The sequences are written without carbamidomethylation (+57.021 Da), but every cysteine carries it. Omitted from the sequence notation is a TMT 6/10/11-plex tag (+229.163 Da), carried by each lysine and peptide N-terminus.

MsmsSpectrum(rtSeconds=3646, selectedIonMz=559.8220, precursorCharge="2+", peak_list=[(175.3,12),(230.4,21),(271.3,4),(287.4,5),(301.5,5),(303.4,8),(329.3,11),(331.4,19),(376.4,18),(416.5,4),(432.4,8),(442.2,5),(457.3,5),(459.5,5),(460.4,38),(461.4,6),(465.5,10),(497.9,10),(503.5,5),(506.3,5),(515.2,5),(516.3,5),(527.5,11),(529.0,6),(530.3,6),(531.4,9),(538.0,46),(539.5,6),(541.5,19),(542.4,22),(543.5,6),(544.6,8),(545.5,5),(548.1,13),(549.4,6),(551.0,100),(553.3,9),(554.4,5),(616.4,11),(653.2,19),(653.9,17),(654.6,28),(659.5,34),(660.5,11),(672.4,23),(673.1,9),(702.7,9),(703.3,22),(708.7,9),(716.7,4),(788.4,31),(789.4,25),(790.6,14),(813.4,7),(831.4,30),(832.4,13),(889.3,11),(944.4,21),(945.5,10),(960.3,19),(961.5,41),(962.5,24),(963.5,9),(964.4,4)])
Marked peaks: y1 +R at 175.3, y3 +QL at 416.5, y4 +S at 503.5, y6 +VG at 659.5, y7 +E at 788.4, b1 +T at 331.4, b2 +E at 460.4, b4 +VG at 616.4, b5 +S at 703.3, b6 +Q at 831.4, b7 +L at 944.4, y2-NH3 at 271.3, b2-H2O at 442.2, b3-H2O at 541.5, b6-H2O at 813.4, a1 at 303.4, a2 at 432.4, a3 at 531.4, y5-H2O or b3-NH3 at 542.4, prec-H2O++ at 551.0, b2 M+1 at 461.4, y6 M+1 at 660.5, b6 M+1 at 832.4, b7 M+1 at 945.5
Candidate peptides:
- TEVGSQLR: 0.95
Modified residues: only the fixed ones | Calculated mass: 1117.6294 Da | Error: +0.0 ppm | Intensity explained: 47% | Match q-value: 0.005 | Organism: Mus musculus | Observed mass: 1117.629 Da

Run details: The sample comes from Mus musculus. Sample conditions: strain: C2C12; material: myoblast cells; treatment: APEX-galectin-1 proximity labeling; extract: streptavidin enrichment of biotinylated proteins. The sample was digested using trypsin. The measurements used Orbitrap Fusion as the mass spectrometer and CID for fragmentation. Fragment tolerance: 0.5 m/z.